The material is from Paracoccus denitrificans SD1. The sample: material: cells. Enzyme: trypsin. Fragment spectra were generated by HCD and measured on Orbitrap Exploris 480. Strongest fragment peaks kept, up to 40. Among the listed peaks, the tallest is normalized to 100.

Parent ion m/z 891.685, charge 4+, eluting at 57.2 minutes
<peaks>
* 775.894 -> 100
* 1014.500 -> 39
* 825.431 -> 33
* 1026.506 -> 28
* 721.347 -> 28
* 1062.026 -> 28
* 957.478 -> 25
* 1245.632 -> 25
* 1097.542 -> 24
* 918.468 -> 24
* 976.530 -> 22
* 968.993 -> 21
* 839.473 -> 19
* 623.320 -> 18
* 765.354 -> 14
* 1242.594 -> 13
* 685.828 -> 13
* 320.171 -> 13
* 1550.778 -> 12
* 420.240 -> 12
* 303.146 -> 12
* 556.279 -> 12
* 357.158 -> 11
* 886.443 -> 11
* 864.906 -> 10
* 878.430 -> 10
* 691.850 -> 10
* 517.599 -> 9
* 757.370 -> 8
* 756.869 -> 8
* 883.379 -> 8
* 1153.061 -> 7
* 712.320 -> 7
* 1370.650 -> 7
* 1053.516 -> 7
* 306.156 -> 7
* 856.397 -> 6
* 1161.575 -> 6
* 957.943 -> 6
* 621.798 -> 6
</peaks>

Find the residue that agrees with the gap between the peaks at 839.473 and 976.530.
Subtraction gives 137.057, which matches the residue mass of histidine (H) (137.059).

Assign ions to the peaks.
839.473 y9
420.240 y9^2+
976.530 y10 +H
1245.632 y13 +PGD
623.320 y13^2+
691.850 y14^2+ +H
1550.778 y16 +PA
775.894 y16^2+
517.599 y16^3+
825.431 y17^2+ +V
918.468 y18^2+ +W
968.993 y19^2+ +T
1026.506 y20^2+ +D
1062.026 y21^2+ +A
1097.542 y22^2+ +A
1161.575 y23^2+ +Q
320.171 b2 +YR
886.443 b8
957.478 b9 +A
1014.500 b10 +G
556.279 b11^2+ +P
1242.594 b12 +M
621.798 b12^2+
1370.650 b13 +Q
685.828 b13^2+
721.347 b14^2+ +A
756.869 b15^2+ +A
864.906 b17^2+ +DT
957.943 b18^2+ +W
1053.516 y21-NH3^2+
1153.061 y23-NH3^2+
303.146 b2-NH3
856.397 b17-NH3^2+
306.156 int PAH
357.158 int PMQ
757.370 b15^2+ iso1

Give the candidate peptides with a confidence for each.
1. YRPPAETAAGPMQAADTWVPAHPGDHPPAAATGVR (prob. 99%)

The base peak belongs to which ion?
m/z 775.894 is y16^2+: the last 16 residues (PAHPGDHPPAAATGVR), charge 2+.